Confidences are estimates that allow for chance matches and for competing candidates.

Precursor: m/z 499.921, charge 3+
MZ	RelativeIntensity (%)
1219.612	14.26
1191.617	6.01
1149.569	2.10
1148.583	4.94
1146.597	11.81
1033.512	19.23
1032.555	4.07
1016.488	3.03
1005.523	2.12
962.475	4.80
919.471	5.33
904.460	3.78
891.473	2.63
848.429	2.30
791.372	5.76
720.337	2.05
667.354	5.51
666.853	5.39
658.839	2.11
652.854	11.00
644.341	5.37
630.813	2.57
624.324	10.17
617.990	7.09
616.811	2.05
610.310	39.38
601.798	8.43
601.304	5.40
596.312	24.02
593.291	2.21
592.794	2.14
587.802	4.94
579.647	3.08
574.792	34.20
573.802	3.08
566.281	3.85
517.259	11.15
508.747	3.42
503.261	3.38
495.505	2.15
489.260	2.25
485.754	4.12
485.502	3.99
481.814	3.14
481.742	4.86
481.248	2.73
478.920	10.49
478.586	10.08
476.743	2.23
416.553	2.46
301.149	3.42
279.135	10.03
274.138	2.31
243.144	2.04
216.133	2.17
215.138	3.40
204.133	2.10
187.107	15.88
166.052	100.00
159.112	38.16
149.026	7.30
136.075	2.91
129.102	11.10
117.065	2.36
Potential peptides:
1. SVNKYRGTAGNALM(+15.99) (90%)
Calculated mass: 1496.7406 Da | Intensity explained: 60% | Bonds covered: 6 of 13 | Protein match: Fibrinogen beta chain (FGB, P02675) | Organism: Homo sapiens | Observed mass: 1496.741 Da
Assignments: immonium Y (136.075), a2 (159.112), y1 (166.052), b2 (187.107), y2-CH4SO (215.138), NK internal (243.144), y2 (279.135), b3 (301.149), precursor-CH4SO+++ (478.586), precursor-CH4SO+++ isotope (478.920), b9++ (489.260), b11-NH3++ (566.281), b11++ (574.792), b12-H2O++ (601.304), b12-NH3++ (601.798), b12++ (610.310), b13++ (666.853), b13++ isotope (667.354), b11 (1148.583), b11 isotope (1149.569), a12 (1191.617), b12 (1219.612)

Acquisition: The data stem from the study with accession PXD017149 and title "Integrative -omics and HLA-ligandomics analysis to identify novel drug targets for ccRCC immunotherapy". organism=Homo sapiens. Sample conditions: material: tumor tissue; clinical group: clear cell renal cell carcinoma; extract: HLA class II peptides (Tü39 and L243 immunoprecipitation). Digestion enzyme: none used. Spectra were recorded on LTQ Orbitrap using HCD fragmentation.